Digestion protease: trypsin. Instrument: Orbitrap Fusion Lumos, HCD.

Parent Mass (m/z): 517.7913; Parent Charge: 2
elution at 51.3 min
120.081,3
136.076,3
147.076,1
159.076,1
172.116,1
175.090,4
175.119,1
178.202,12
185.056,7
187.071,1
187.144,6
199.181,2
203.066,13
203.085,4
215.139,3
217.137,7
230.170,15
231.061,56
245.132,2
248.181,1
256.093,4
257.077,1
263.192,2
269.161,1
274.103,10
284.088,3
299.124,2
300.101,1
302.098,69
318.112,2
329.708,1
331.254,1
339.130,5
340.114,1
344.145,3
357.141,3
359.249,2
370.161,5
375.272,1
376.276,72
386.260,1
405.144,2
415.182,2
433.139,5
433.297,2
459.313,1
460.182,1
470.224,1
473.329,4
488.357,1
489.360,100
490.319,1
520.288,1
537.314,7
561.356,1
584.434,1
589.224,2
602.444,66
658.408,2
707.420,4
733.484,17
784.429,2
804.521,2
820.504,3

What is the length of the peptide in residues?
The peptide has 7 residues.

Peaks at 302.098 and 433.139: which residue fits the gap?
The interval measures 131.041 and matches methionine (M), residue mass 131.040.

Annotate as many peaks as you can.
{"y_1+ +K(+229.16)": 376.276, "y_2+ +L": 489.360, "y_3+ +L": 602.444, "y_4+ +M": 733.484, "y_5+ +A": 804.521, "b_2+ +DD": 231.061, "b_3+ +A": 302.098, "b_4+ +M": 433.139, "y_1-NH3+": 359.249, "y_3-H2O+": 584.434, "b_3-H2O+": 284.088, "a_2+": 203.066, "a_3+": 274.103, "a_4+": 405.144, "int DA-CO": 159.076, "int AM-CO": 175.090, "int DA": 187.071, "int AM": 203.085, "int ML-CO": 217.137, "int ML": 245.132, "int DAM": 318.112, "tag ion": 230.170}

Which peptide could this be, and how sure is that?
DDAMLLK(+229.16)
Probability: 95%